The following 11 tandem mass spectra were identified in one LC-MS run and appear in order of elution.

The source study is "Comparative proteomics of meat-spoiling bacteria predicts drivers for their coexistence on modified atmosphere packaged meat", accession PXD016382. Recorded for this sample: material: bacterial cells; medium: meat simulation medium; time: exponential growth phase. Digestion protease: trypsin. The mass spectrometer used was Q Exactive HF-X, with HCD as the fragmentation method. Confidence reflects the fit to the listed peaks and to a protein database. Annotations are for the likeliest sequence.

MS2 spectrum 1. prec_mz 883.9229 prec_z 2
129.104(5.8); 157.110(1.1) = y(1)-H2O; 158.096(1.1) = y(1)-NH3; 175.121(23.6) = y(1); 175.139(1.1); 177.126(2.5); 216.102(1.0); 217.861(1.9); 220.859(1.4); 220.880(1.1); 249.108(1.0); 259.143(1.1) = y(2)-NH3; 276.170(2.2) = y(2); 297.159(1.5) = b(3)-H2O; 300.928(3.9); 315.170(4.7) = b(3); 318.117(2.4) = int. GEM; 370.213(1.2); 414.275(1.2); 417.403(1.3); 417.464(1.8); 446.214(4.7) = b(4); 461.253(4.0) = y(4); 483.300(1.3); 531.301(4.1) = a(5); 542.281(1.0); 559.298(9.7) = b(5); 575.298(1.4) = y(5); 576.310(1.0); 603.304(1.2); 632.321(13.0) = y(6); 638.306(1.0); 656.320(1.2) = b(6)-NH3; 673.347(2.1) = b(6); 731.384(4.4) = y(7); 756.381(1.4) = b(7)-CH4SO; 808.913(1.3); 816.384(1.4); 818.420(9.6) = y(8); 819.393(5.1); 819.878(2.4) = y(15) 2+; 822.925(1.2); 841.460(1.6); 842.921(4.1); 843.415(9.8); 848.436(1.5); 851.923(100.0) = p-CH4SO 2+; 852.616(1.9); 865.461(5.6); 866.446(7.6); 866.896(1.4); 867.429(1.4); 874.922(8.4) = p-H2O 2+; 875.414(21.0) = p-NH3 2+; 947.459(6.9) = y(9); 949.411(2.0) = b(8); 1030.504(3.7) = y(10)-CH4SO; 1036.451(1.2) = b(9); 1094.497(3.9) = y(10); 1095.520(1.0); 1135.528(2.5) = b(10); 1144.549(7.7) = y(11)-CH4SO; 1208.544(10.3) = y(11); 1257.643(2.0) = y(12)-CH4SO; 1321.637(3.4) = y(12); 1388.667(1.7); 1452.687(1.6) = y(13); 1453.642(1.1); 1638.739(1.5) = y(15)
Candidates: {"KGEMINM(ox)ESVGNGQTR": "99%"}
Mods: oxidation on M7; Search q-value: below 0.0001; Protein's organism: Leuconostoc gasicomitatum

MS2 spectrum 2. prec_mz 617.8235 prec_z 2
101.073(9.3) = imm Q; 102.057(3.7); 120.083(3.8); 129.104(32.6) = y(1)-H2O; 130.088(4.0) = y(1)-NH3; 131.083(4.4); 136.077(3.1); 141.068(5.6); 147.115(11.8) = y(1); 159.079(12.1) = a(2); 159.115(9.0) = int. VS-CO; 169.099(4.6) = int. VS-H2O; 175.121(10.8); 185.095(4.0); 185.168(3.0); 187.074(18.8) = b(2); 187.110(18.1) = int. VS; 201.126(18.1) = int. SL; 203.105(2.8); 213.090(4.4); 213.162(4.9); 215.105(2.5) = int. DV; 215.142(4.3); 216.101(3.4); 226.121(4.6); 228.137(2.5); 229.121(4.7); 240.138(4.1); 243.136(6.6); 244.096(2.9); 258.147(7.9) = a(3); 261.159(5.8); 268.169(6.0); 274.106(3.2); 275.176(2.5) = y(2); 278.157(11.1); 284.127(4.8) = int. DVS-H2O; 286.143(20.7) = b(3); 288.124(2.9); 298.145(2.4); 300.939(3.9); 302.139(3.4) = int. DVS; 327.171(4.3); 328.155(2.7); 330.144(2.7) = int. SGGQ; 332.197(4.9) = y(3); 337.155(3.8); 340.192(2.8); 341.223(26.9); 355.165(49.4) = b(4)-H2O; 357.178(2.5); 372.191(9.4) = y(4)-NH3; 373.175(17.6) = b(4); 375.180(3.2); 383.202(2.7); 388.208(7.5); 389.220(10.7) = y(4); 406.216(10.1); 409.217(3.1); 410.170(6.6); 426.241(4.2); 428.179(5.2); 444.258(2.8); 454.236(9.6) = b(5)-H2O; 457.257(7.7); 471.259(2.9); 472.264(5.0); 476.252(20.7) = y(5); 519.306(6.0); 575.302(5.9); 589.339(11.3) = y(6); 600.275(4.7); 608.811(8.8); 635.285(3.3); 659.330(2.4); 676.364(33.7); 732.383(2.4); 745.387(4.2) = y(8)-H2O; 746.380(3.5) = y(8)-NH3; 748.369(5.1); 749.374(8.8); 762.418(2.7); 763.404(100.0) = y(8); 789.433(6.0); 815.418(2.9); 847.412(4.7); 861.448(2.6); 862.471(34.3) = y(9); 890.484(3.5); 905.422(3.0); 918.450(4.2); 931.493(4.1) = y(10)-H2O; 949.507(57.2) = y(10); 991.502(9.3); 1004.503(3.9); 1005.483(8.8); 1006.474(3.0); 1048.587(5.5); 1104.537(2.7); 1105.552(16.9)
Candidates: {"ADVSVSSLSGGQK": "99%"}
Mods: none; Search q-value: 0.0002

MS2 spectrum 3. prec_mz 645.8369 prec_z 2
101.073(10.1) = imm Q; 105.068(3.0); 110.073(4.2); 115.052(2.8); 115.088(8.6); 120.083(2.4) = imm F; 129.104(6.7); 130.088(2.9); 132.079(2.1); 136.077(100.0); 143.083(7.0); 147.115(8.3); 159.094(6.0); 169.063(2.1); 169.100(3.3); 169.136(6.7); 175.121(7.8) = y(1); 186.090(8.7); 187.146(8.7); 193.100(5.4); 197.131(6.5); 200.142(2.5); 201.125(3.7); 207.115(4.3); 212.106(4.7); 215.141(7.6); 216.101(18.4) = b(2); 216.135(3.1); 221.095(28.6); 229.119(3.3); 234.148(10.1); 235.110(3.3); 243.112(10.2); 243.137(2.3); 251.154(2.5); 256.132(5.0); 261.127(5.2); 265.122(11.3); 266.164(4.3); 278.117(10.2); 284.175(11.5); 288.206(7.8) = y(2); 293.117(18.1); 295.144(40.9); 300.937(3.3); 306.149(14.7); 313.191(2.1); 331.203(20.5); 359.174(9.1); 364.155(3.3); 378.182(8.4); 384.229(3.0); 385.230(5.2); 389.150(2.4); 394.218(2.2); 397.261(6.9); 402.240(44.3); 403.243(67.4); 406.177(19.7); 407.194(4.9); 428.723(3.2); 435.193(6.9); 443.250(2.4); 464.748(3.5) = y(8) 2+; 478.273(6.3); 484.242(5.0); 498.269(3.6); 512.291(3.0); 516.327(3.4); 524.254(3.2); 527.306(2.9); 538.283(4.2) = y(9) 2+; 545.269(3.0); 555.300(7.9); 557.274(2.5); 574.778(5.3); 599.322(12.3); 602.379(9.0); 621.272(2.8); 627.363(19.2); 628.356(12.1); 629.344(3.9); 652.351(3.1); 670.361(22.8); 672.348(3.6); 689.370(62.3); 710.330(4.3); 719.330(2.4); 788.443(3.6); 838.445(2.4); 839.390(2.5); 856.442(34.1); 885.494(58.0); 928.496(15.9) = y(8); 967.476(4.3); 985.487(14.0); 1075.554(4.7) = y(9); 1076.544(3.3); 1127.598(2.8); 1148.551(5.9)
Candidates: {"SQFPNQVSDIR": "90%"}
Mods: none; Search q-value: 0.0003

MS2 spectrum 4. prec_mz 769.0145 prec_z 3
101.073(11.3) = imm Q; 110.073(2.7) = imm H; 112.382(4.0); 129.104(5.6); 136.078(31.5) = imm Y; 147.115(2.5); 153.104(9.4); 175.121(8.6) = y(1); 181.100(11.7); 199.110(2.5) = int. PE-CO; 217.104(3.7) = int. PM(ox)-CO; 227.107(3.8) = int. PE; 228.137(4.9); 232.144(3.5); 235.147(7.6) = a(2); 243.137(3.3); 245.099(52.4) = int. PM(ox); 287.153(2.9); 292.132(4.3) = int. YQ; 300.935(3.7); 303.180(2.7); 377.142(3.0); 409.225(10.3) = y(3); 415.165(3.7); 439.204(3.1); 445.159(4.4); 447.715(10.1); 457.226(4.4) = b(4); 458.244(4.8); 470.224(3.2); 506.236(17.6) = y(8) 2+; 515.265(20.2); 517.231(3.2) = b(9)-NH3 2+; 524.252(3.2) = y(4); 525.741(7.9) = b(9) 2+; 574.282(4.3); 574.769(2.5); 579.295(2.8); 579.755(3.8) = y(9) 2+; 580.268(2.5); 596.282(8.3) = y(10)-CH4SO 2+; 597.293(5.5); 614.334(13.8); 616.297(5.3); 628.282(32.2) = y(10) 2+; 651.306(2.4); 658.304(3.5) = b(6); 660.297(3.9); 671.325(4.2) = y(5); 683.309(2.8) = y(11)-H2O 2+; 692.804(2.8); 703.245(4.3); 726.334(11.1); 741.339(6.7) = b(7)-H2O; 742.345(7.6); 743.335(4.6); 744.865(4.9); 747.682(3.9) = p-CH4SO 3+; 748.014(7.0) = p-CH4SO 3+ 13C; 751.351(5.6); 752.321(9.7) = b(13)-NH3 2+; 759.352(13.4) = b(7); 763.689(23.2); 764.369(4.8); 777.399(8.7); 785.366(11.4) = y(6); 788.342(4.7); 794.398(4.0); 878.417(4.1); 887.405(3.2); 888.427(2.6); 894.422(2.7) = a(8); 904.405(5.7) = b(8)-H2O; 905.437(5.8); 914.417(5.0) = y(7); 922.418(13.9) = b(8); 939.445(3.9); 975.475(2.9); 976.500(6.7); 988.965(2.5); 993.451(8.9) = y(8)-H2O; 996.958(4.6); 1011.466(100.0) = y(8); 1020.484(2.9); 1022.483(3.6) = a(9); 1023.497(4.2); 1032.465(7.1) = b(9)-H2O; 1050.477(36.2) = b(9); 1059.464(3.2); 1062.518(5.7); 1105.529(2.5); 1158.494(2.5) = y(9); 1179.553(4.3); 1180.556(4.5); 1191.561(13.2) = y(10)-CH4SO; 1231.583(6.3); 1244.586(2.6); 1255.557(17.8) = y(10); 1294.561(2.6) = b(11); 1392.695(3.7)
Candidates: {"YVGHSNTYQPM(ox)PENFDAYR": "99%"}
Mods: oxidation on M11; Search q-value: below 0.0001
Probable co-eluting peptide: QWM(ox)EEVKEPNDQYVGPEGR (3+, m/z 769.69): 232.144 (y(2)), 458.244 (y(4)), 515.265 (y(5)), 614.334 (y(6)), 777.399 (y(7)), 1020.484 (y(9)), 1231.583 (y(11))

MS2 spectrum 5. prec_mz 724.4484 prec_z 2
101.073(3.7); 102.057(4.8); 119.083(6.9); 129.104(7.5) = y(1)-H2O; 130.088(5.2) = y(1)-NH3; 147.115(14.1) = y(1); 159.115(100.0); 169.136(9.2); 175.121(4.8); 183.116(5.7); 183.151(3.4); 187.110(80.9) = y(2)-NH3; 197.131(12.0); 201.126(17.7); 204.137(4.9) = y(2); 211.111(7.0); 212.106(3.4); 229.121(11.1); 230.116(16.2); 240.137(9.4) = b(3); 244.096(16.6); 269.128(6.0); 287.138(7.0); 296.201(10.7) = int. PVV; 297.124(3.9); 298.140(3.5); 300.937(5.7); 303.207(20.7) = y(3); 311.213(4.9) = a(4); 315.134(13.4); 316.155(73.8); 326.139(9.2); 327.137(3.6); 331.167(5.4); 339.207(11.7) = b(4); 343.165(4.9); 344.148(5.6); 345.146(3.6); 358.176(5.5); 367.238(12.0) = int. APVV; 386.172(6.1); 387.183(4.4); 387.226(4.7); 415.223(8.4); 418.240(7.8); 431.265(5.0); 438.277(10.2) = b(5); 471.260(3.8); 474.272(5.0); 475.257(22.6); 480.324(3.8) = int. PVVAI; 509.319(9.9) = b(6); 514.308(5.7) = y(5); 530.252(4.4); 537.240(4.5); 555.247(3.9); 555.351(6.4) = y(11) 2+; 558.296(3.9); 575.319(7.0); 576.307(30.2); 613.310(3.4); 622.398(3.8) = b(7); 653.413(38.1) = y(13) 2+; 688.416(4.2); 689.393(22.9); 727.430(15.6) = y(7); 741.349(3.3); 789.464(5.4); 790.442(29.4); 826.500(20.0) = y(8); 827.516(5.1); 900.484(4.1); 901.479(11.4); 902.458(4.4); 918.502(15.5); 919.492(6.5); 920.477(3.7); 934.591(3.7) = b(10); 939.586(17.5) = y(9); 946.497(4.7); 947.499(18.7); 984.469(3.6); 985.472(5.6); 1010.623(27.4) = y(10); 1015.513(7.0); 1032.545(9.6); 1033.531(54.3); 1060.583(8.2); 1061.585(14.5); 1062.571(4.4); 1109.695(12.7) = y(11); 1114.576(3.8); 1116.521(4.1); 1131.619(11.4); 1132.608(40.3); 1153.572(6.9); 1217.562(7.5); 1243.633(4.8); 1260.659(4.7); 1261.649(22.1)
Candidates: {"AAPVVAIVGRPNVGK": "99%"}
Mods: none; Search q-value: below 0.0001

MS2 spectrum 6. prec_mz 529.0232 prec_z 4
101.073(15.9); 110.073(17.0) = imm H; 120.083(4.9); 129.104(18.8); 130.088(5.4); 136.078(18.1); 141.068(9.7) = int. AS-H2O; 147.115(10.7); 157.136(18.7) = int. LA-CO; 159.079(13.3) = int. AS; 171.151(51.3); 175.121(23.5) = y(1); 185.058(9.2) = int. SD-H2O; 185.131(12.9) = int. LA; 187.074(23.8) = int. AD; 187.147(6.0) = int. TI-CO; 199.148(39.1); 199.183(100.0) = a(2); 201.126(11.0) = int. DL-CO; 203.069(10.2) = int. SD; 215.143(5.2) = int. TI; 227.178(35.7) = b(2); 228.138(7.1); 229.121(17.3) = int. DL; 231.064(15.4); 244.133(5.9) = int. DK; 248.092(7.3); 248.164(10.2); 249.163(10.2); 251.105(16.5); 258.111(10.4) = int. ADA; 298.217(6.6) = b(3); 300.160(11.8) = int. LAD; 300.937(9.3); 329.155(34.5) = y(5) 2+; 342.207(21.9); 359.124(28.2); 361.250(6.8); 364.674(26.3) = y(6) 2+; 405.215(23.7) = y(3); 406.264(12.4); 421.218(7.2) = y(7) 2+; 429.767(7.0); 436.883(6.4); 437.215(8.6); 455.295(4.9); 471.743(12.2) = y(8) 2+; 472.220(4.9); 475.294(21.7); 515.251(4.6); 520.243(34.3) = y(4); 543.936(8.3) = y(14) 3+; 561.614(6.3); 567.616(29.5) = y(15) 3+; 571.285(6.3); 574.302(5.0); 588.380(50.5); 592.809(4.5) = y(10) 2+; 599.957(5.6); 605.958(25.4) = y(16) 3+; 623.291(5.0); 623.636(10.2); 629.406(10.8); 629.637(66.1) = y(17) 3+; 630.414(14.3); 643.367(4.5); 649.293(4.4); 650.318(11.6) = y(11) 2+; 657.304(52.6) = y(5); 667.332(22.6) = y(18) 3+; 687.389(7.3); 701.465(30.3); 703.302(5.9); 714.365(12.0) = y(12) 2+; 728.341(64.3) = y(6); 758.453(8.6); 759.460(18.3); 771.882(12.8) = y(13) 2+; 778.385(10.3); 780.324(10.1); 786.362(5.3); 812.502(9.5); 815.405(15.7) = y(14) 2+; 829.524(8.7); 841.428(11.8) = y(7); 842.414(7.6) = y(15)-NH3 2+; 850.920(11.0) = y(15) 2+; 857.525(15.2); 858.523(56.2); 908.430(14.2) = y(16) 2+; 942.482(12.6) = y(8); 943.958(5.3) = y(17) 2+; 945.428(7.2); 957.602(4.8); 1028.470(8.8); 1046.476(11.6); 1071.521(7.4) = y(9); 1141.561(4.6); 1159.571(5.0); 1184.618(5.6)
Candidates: {"ILADASDKDLETIAHDTER": "99%"}
Mods: none; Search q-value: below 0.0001

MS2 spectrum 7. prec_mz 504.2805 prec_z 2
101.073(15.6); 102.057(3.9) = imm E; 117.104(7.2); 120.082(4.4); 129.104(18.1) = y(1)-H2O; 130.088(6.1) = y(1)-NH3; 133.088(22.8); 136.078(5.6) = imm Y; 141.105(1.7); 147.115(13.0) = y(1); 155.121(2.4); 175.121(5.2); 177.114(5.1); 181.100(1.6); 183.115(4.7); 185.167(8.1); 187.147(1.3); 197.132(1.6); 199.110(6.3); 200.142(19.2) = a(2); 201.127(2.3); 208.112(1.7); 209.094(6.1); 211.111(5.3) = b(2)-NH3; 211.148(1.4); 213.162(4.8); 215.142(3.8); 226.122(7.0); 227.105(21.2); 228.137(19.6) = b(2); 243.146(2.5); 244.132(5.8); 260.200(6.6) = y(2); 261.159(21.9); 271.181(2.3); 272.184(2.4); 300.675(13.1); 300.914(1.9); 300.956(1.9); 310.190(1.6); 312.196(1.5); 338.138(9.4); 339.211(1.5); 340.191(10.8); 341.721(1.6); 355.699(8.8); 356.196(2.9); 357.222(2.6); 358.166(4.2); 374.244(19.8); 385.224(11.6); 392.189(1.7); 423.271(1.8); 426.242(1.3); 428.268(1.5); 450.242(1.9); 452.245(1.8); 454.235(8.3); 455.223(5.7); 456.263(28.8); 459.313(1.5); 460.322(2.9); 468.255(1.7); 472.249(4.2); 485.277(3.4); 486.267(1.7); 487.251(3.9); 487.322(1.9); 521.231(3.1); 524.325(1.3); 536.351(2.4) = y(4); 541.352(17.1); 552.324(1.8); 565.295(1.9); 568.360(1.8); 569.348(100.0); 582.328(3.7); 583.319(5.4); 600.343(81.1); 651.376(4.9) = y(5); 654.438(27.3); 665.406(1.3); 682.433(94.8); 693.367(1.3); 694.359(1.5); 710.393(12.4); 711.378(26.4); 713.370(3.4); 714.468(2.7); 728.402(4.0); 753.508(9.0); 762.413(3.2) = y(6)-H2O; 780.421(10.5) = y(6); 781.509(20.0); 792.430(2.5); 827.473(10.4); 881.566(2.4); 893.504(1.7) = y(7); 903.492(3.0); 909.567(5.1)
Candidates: {"NLEDLYIK": "90%"}
Mods: none; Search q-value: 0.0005
Probable co-eluting peptide: RLDALIVQPELNK (3+, m/z 503.64): 261.159 (y(2)), 374.244 (y(3)), 385.224 (b(3)), 456.263 (b(4)), 569.348 (b(5)), 600.343 (y(5)), 682.433 (b(6)), 728.402 (y(6)), 827.473 (y(7)), 909.567 (b(8))

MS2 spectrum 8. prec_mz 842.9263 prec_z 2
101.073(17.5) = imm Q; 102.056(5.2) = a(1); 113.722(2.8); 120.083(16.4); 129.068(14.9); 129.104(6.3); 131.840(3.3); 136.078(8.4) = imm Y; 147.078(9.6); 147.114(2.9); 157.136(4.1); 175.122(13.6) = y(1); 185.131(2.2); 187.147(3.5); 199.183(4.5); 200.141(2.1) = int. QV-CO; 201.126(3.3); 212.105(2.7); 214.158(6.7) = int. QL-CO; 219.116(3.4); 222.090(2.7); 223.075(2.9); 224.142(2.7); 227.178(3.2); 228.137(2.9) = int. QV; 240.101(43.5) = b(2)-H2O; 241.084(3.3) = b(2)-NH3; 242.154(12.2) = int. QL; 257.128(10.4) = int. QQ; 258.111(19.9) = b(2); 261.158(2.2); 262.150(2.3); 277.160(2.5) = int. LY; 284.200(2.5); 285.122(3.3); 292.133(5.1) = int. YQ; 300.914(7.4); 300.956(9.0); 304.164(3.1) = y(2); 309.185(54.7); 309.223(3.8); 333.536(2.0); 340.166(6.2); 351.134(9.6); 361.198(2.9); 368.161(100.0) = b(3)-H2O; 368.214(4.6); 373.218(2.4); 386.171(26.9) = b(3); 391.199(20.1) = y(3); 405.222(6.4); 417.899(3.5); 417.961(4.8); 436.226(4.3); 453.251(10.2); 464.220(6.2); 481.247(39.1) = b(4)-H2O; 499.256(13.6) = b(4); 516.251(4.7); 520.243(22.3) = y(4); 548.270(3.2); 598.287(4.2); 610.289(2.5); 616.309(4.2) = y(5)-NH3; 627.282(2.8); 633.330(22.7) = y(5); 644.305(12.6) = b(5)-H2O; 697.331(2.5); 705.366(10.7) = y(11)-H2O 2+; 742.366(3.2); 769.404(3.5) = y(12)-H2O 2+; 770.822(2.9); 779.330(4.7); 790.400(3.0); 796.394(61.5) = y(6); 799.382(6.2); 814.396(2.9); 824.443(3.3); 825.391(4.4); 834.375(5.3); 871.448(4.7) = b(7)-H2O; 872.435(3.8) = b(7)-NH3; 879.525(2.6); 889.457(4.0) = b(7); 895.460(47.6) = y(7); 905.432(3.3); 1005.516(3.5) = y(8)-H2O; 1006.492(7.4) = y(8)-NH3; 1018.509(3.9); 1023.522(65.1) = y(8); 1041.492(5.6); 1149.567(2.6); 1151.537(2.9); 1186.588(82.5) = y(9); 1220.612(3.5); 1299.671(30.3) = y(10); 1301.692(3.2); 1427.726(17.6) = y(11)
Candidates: {"EQQLYQVYIESER": "99%"}
Mods: none; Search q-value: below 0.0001; Protein's organism: Leuconostoc gasicomitatum

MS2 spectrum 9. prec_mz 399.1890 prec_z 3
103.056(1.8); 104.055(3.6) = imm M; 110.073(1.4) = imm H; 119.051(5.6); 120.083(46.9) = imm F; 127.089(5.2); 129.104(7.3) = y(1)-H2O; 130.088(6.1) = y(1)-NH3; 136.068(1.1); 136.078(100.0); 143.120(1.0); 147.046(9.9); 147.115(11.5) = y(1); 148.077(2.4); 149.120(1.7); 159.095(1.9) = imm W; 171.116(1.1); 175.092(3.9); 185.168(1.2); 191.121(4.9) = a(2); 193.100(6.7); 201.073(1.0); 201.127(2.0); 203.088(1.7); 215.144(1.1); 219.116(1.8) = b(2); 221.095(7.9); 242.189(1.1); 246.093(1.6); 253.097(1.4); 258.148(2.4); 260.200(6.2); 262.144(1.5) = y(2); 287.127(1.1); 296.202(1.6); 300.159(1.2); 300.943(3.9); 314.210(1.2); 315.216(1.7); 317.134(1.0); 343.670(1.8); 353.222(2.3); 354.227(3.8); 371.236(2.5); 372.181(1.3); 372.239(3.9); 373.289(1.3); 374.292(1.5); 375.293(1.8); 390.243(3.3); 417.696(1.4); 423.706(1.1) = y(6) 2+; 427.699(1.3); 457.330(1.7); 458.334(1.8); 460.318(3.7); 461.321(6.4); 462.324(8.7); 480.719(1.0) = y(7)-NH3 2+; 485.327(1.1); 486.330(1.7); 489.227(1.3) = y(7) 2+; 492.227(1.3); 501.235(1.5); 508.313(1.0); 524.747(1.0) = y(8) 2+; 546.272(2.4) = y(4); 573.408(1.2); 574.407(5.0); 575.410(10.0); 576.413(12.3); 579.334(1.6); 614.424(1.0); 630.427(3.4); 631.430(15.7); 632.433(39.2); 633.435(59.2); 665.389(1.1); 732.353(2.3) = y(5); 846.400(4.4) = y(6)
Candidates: {"FAMNWFHDK": "99%"}
Mods: none; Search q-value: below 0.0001

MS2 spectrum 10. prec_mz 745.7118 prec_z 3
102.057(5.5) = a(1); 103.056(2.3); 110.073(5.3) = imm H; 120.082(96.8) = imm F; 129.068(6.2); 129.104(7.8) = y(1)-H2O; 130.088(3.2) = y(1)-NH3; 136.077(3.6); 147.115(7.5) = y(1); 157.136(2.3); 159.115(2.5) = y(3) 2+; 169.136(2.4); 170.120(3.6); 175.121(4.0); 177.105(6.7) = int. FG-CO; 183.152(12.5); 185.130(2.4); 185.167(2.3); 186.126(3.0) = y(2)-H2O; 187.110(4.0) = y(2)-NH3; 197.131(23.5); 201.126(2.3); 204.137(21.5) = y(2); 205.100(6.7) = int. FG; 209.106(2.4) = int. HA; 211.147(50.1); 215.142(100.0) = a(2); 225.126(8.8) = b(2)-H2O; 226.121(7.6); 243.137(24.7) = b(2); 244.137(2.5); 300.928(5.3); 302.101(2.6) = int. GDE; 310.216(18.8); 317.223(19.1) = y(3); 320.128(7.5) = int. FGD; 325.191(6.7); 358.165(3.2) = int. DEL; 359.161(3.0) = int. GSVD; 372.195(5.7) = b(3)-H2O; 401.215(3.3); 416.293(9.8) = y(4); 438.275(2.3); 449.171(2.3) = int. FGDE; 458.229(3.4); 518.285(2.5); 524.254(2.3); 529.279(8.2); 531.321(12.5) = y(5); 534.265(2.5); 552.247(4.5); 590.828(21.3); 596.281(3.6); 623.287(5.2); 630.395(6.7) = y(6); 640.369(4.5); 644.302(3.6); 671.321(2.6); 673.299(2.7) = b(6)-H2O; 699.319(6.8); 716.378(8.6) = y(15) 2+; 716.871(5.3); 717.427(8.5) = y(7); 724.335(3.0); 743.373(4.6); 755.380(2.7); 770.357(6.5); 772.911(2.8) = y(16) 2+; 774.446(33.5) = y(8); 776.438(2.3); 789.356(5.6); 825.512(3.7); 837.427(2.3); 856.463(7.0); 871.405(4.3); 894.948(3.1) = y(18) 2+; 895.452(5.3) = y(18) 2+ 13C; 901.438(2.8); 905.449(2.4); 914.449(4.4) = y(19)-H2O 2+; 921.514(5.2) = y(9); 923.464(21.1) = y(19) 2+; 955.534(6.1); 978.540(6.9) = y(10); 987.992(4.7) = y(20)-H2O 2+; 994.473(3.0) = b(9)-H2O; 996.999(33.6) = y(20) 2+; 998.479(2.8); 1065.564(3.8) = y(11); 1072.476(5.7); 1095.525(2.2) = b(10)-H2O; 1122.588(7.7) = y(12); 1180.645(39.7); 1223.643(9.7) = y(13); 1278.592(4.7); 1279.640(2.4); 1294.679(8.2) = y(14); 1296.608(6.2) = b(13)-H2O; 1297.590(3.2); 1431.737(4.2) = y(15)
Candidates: {"EIFGDELHATGSGFGSVDVLGK": "99%"}
Mods: none; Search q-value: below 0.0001

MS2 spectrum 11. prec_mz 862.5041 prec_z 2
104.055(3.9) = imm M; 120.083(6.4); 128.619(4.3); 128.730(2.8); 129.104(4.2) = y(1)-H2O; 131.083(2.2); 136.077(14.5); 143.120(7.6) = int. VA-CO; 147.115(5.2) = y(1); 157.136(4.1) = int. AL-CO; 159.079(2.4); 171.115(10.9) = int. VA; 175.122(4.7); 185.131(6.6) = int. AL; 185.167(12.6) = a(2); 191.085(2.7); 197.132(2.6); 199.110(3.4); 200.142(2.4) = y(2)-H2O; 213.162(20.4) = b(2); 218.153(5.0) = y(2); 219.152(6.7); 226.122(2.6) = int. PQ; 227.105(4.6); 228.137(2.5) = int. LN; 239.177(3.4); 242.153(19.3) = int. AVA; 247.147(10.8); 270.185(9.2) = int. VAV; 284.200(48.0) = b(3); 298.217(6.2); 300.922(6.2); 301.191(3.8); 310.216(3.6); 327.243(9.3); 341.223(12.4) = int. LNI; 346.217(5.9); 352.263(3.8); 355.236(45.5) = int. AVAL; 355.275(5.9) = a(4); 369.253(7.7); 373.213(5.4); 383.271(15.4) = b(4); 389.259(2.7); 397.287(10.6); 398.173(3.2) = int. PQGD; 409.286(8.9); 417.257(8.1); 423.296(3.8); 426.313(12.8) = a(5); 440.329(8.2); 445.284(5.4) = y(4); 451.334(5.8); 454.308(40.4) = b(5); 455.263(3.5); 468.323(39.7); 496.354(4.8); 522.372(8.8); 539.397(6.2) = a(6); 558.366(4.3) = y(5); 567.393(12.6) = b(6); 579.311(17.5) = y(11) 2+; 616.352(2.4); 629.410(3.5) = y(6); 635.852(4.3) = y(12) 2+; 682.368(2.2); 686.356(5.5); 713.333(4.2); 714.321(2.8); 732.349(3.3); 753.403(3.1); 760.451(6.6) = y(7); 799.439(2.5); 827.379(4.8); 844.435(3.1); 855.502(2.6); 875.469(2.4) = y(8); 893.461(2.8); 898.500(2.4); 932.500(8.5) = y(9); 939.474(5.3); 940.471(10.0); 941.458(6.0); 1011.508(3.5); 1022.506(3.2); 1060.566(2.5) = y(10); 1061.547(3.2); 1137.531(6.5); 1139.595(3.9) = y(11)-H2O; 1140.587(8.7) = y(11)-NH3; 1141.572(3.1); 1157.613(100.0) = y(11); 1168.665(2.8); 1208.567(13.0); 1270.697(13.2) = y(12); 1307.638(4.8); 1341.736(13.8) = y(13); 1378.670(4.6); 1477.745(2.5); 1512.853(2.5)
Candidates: {"LVAVALPQGDMALNIAK": "99%"}
Mods: none; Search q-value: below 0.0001